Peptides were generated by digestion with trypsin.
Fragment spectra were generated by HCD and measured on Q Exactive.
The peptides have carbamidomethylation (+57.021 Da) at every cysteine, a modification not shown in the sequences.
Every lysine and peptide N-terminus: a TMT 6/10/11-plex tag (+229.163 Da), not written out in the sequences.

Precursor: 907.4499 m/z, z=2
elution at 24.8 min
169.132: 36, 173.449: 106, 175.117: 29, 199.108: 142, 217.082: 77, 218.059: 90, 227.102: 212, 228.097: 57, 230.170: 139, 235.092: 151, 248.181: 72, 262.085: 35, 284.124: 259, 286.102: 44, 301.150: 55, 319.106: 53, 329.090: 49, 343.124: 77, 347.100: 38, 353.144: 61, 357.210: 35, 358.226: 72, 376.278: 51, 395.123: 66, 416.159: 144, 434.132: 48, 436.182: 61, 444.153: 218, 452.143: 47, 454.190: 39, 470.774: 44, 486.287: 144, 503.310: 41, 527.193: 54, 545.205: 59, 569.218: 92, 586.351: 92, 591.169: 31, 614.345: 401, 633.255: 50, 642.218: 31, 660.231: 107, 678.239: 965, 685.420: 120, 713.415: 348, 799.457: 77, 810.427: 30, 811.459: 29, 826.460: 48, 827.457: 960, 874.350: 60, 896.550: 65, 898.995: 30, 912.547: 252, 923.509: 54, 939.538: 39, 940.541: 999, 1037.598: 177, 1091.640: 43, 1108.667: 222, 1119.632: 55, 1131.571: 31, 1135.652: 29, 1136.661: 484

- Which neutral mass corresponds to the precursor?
  (m/z − 1.00728) × 2 = 1812.885 Da.

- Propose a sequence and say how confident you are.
  GAQQVNLPVPEGCTD
Confidence: very high

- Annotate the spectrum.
  940.541  b7
678.239  y6
827.457  b6
1136.661  b9
614.345  b4
713.415  b5
284.124  internal PEG
912.547  a7
1108.667  a9
444.153  internal PEGC
227.102  internal PE
1037.598  b8
235.092  y2
486.287  b3
199.108  internal PE-CO
230.170  tag ion
685.420  a5
660.231  y6-H2O
586.351  a4
218.059  internal GC
799.457  a6
217.082  y2-H2O
358.226  b2
395.123  y3
545.205  internal PEGCT
1119.632  b9-NH3
923.509  b7-NH3
319.106  internal GCT
329.090  internal EGC-H2O
434.132  y4-H2O
452.143  y4
347.100  internal EGC
262.085  internal CT
810.427  b6-NH3